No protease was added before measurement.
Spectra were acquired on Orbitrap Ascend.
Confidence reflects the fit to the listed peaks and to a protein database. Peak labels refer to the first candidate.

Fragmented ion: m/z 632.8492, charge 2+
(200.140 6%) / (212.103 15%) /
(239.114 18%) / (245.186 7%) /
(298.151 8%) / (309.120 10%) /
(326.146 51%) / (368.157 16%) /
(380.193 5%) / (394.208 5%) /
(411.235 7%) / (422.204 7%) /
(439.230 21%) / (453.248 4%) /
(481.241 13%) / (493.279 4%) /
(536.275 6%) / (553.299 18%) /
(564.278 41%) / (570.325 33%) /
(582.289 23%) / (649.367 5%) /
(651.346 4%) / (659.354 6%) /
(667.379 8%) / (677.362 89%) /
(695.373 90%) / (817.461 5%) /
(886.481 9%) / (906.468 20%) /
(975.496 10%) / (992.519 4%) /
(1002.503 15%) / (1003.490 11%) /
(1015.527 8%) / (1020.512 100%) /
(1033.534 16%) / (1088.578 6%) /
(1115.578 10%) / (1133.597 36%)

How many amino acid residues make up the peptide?
Length: 11 residues.

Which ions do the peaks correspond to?
245.186 y2 +LI, 570.325 y5 +PNN, 239.114 b2 +TH, 368.157 b3 +E, 481.241 b4 +L, 582.289 b5 +T, 695.373 b6 +I, 906.468 b8 +PN, 1020.512 b9 +N, 1133.597 b10 +L, 553.299 y5-NH3, 564.278 b5-H2O, 677.362 b6-H2O, 1002.503 b9-H2O, 1003.490 b9-NH3, 1115.578 b10-H2O, 453.248 a4, 667.379 a6, 992.519 a9, 212.103 int(PN), 326.146 int(PNN), 439.230 int(IPNN)

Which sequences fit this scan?
* THELTIPNNLI (confidence 0.99)
Likely also present: EHILPINSEVL, 2+, precursor 632.35. Ions: 380.193 b3, 493.279 b4, 817.461 b7, 1033.534 b9